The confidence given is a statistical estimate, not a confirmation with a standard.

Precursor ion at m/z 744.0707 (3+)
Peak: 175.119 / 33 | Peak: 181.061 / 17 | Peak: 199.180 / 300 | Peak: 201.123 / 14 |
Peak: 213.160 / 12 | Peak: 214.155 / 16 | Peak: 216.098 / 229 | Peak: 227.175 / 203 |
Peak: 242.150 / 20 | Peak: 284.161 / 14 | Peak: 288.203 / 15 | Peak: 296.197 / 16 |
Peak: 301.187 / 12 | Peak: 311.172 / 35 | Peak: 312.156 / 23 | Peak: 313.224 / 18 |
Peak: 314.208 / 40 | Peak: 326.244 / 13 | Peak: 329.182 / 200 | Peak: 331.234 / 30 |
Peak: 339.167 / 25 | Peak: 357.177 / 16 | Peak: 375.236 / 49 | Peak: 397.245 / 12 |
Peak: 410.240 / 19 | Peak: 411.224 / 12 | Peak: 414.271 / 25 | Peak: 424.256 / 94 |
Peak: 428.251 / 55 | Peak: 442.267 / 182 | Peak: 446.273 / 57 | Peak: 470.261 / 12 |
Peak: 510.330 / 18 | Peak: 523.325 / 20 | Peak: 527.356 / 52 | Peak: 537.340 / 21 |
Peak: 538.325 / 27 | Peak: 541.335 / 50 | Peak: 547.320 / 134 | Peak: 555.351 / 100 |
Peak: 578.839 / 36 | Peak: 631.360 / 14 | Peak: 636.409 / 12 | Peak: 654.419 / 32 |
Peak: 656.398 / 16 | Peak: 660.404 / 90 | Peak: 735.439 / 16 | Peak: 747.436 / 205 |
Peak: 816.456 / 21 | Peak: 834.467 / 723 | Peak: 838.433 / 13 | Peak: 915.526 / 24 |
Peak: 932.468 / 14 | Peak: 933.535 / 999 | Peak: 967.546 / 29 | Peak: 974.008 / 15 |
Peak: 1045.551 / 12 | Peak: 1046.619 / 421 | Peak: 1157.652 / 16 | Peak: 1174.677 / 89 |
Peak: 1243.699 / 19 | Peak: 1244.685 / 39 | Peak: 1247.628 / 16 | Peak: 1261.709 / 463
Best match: IGISK[Propionyl]SELVAMLEEEELRK
Est. probability: 40%
Runners-up: none in contention
Neutral mass: 2229.190 Da
Fragment annotation: y(5)-NH3++ (329.18), a(5) (527.36), b(5)-H2O (537.34), b(5)-NH3 (538.33), b(5) (555.35), y(14)++ (838.43), y(7) (932.47), y(16)++ (974.01), y(8) (1045.55), y(10) (1247.63)

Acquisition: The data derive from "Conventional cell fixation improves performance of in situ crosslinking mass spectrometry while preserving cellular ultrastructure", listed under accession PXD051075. Species in the dataset: Escherichia coli and Homo sapiens. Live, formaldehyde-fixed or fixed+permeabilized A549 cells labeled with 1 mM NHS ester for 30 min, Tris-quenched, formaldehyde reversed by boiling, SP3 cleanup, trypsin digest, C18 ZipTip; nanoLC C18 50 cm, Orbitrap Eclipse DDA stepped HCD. Conditions of this sample: strain: A549; material: cells; treatment: 4% formaldehyde fixation; dose: 1 mM labeling reagent; time: 30 min labeling; medium: Ham's F-12K with 10% FBS. Enzyme: trypsin. MS instrument: Orbitrap Eclipse | fragmentation: HCD.